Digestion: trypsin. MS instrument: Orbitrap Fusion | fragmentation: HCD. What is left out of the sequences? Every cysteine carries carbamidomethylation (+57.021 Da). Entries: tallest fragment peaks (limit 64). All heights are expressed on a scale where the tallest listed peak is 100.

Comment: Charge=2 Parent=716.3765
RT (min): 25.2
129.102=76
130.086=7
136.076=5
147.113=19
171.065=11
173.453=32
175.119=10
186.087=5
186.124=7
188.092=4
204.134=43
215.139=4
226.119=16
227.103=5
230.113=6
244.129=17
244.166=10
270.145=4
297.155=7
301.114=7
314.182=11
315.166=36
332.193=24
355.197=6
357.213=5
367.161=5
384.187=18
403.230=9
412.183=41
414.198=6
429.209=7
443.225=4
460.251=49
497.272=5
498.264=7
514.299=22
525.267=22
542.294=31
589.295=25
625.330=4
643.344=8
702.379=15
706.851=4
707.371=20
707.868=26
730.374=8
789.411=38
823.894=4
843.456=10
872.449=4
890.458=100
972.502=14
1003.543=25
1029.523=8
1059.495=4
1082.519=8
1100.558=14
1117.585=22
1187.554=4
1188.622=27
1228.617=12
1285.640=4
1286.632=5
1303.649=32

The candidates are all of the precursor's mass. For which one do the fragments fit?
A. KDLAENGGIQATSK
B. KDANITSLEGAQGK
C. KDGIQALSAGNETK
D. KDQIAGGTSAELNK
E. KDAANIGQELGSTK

Candidate B: KDANITSLEGAQGK.

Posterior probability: 99%
Assignments: y1 at 147.113, y2 at 204.134, y3 at 332.193, y4 at 403.230, y5 at 460.251, y6 at 589.295, y7 at 702.379, y8 at 789.411, y9 at 890.458, y10 at 1003.543, y11 at 1117.585, y12 at 1188.622, y13 at 1303.649, b2 at 244.129, b3 at 315.166, b4 at 429.209, b5 at 542.294, b6 at 643.344, b7 at 730.374, b8 at 843.456, b9 at 972.502, b10 at 1029.523, b11 at 1100.558, b12 at 1228.617, b13 at 1285.640, y1-H2O at 129.102, y1-NH3 at 130.086, y2-H2O at 186.124, y3-H2O at 314.182, y5-NH3 at 443.225, y9-H2O at 872.449, y13-NH3 at 1286.632, b2-H2O at 226.119, b2-NH3 at 227.103, b3-H2O at 297.155, b4-NH3 at 412.183, b5-NH3 at 525.267, b6-H2O at 625.330, a5 at 514.299, prec-H2O++ at 707.371, prec-NH3++ at 707.868, internal AN at 186.087, internal IT at 215.139, internal DAN at 301.114, internal DANI at 414.198